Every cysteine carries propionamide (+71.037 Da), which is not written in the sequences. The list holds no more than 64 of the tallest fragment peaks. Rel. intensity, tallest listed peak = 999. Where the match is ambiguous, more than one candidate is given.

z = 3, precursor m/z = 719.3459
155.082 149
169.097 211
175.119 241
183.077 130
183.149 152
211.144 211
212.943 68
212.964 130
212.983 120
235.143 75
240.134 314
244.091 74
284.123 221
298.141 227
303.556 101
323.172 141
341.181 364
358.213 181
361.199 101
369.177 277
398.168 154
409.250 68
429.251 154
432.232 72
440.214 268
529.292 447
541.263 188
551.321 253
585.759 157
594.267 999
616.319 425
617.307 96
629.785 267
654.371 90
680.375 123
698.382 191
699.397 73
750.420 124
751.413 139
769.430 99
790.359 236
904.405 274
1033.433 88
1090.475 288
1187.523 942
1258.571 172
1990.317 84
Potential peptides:
1. [+42.0106]-SAPAATPIFAPGENCSPAWR, 99%
Chemical formula: C96H142N26O29S
Monoisotopic mass: 2155.0157 Da
Precursor error: +0.1 ppm
Intensity explained: 83%
Taxon: Bos taurus
Neutral mass: 2155.016 Da
Order not shown by the fragments: S1-P3, P7-I8, G12-E13
What each peak is: 155.082 = int. PG | 169.097 = int. AP | 175.119 = y1 | 183.077 = b2-H2O | 183.149 = int. PI-CO | 211.144 = int. PI | 240.134 = int. APA | 244.091 = int. EN | 284.123 = int. PGE | 298.141 = b3 | 341.181 = a4 | 358.213 = int. PIF | 361.199 = y2 | 369.177 = b4 | 398.168 = int. PGEN | 429.251 = int. PIFA | 432.232 = y3 | 440.214 = b5 | 529.292 = y4 | 541.263 = b6 | 551.321 = int. PAATPI | 585.759 = y10-NH3++ | 594.267 = y10++ | 616.319 = y5 | 629.785 = y11++ | 751.413 = b8 | 790.359 = y6 | 904.405 = y7 | 1090.475 = y9 | 1187.523 = y10 | 1258.571 = y11

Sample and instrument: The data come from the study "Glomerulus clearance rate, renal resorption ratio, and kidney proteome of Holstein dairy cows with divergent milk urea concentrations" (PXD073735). The sample comes from Bos taurus. The sample: strain: German Holstein; material: kidney cortex and medulla; medium: total mixed ration, 15% crude protein. Proteolysis was carried out with trypsin. Tandem mass spectra were obtained on Q Exactive HF.